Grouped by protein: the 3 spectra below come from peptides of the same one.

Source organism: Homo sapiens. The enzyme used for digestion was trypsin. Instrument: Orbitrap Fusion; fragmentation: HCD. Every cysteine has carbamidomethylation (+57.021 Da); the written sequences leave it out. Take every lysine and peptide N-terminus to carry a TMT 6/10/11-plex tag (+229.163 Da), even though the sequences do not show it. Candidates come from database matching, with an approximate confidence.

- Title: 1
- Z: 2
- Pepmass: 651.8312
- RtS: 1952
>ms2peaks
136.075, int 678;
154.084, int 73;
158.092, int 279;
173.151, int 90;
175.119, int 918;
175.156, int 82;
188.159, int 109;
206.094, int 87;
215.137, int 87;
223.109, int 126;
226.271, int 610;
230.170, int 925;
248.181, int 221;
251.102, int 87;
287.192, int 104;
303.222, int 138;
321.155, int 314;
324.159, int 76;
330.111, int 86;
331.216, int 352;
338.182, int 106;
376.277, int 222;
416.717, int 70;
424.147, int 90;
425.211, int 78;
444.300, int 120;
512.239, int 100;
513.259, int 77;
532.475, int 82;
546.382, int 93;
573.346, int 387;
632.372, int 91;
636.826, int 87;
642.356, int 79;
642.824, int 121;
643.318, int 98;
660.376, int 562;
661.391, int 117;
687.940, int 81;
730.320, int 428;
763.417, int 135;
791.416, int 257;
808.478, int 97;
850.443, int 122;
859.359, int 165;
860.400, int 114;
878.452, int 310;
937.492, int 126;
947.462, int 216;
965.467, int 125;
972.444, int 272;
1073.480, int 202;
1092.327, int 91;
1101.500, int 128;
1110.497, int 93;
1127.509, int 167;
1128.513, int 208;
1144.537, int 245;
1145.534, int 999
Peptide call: TLESMSSYR (confidence 99%)
What each peak is: {"136.075": "Y immonium", "158.092": "y1-NH3", "175.119": "y1", "223.109": "internal SY-CO", "230.170": "cleaved tag", "251.102": "internal SY", "303.222": "a1", "321.155": "y2-NH3", "331.216": "b1", "338.182": "y2", "425.211": "y3", "444.300": "b2", "512.239": "y4", "573.346": "b3", "642.356": "b4-H2O", "642.824": "precursor-H2O 2+", "643.318": "precursor-NH3 2+", "660.376": "b4", "730.320": "y6", "763.417": "a5", "791.416": "b5", "859.359": "y7", "878.452": "b6", "947.462": "b7-H2O", "965.467": "b7", "972.444": "y8"}

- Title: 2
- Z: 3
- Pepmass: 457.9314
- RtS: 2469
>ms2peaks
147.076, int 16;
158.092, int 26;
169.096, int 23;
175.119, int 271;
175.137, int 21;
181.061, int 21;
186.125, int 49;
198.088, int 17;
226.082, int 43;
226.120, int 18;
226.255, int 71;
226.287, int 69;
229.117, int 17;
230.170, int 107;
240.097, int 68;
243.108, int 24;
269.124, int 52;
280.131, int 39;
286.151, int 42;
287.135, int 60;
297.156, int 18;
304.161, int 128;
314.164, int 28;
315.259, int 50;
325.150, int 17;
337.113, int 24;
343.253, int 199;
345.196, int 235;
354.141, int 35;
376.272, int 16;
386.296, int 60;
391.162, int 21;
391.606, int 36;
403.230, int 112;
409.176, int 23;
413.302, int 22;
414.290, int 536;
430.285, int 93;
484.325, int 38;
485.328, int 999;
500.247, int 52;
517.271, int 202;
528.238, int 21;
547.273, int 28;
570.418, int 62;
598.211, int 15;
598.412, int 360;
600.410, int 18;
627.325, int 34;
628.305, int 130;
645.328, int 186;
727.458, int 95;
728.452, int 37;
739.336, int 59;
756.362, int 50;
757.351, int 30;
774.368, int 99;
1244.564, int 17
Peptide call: LAALEQNVER (confidence 99%)
What each peak is: {"158.092": "y1-NH3", "175.119": "y1", "229.117": "internal VE", "230.170": "cleaved tag", "243.108": "internal QN", "286.151": "y2-H2O", "287.135": "y2-NH3", "304.161": "y2", "314.164": "y5-H2O 2+", "315.259": "a1", "343.253": "b1", "386.296": "a2", "403.230": "y3", "414.290": "b2", "485.328": "b3", "500.247": "y4-NH3", "517.271": "y4", "570.418": "a4", "598.412": "b4", "627.325": "y5-H2O", "628.305": "y5-NH3", "645.328": "y5", "727.458": "b5", "756.362": "y6-H2O", "757.351": "y6-NH3", "774.368": "y6"}

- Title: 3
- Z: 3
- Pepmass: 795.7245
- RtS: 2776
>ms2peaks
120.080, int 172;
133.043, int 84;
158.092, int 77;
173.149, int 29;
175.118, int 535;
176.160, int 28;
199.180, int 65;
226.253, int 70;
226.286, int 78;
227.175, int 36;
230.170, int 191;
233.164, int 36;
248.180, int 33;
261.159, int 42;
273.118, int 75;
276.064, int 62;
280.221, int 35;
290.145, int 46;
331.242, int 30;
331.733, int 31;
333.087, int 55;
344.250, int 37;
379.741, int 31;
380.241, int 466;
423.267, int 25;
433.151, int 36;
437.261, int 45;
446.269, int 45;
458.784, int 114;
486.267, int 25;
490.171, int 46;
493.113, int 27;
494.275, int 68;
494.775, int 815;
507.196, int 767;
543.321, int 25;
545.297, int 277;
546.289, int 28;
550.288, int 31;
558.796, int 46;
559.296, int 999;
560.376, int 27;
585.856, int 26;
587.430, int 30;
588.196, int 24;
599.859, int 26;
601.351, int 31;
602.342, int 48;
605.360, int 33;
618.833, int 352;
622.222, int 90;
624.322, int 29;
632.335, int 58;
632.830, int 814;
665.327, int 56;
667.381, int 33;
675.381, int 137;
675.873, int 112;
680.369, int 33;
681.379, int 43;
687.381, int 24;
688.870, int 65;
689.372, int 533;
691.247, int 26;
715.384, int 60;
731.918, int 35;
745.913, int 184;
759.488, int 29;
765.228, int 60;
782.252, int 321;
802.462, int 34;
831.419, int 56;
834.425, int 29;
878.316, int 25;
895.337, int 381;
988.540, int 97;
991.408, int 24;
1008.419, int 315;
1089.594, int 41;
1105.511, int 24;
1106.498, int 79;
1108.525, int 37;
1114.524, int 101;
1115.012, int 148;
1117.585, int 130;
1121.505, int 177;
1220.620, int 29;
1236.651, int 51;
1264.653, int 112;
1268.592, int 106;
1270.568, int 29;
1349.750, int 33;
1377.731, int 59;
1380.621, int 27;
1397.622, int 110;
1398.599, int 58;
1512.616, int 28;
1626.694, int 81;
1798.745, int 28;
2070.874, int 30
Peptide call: KGDNDEFLLLCDGCDR (confidence 99%)
What each peak is: {"120.080": "F immonium", "133.043": "C(cam) immonium", "158.092": "y1-NH3", "175.118": "y1", "199.180": "internal LL-CO", "227.175": "internal LL", "230.170": "cleaved tag", "233.164": "internal FL-CO", "261.159": "internal FL", "273.118": "y2-NH3", "276.064": "internal CD", "290.145": "y2", "333.087": "internal CDG", "380.241": "b3 2+", "433.151": "y3-NH3", "437.261": "b4 2+", "486.267": "b5-NH3 2+", "490.171": "y4-NH3", "493.113": "internal CDGC", "494.775": "b5 2+", "507.196": "y4", "550.288": "b6-H2O 2+", "559.296": "b6 2+", "587.430": "b1", "622.222": "y5", "624.322": "b7-NH3 2+", "632.830": "b7 2+", "680.369": "b8-H2O 2+", "689.372": "b8 2+", "745.913": "b9 2+", "765.228": "y6-NH3", "782.252": "y6", "802.462": "b10 2+", "878.316": "y7-NH3", "895.337": "y7", "988.540": "b5", "1008.419": "y8", "1089.594": "a6", "1117.585": "b6", "1121.505": "y9", "1236.651": "a7", "1264.653": "b7", "1349.750": "a8", "1377.731": "b8", "1397.622": "y11", "1626.694": "y13", "1798.745": "y15"}

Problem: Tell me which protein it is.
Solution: Bromodomain adjacent to zinc finger domain protein 2A (BAZ2A, Q9UIF9).